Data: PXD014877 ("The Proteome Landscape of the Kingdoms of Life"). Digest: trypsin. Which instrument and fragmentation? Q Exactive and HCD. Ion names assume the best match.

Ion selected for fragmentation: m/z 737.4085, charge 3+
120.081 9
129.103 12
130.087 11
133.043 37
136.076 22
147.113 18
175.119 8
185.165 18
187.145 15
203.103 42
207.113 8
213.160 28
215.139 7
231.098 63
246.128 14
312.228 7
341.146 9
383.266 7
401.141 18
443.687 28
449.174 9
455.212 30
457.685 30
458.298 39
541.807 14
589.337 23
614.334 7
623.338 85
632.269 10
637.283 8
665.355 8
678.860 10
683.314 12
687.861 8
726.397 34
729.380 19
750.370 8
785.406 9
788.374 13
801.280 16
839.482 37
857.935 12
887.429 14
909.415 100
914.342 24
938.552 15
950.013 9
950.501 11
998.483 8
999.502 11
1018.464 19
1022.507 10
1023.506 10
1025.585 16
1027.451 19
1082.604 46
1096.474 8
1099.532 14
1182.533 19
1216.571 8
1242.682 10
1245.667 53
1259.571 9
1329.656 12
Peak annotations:
175.119: y1
185.165: a2
213.160: b2
312.228: b3
383.266: b4
665.355: y12^2
729.380: y13^2
857.935: y15^2
950.013: b18^2
1242.682: y11
Candidate: VLVALEQQSPDIAQGVHLHR
Match confidence: 85%
Modifications: none; Backbone bonds with an ion: 9 of 19; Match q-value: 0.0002; Protein match: S-adenosylmethionine synthase (MAT1A, E1C735); Protein positions: 107-126